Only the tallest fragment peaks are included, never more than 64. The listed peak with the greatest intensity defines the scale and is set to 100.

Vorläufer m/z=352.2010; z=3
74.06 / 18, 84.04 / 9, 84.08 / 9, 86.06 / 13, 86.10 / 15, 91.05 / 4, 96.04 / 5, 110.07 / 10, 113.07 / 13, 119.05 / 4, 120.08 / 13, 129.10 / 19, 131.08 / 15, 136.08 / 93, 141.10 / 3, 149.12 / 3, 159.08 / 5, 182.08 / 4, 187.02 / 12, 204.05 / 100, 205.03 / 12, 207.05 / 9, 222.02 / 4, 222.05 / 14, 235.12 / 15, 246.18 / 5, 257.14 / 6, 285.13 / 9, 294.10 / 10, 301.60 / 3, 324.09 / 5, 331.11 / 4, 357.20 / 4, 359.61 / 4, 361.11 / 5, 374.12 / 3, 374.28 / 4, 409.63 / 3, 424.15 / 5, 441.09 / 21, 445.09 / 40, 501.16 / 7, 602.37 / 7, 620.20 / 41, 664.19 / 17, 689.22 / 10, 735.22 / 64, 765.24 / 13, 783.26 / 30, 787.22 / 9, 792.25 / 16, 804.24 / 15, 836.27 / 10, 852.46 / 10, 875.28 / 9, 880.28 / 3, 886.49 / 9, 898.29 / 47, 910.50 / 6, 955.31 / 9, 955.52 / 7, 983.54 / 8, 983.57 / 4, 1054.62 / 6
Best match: APHFPMKKV
Match probability: 90%
Next best: -
Modified residues: none; Chemical formula: C50H79N13O10S; Precursor error: +1.7 ppm; Share of listed intensity explained: 7%; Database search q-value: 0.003; Protein match: Striatin-interacting protein 1 (STRIP1, Q5VSL9); Protein positions: 278-286; Protein's organism: Homo sapiens; Residues the ladder does not order: H3-F4, P5-M6, K8-V9
Fragment ions:
m/z 246.18: y2
m/z 374.28: y3
m/z 602.37: y5
m/z 886.49: y7
m/z 983.54: y8
m/z 141.10: a2
m/z 84.08: K-NH3 immonium
m/z 110.07: H immonium
m/z 120.08: F immonium

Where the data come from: Organism of origin: Homo sapiens. Sample details: extract: MHC class I immunoprecipitated peptides. The peptides went into the measurement without being digested by a protease. Acquired on orbitrap.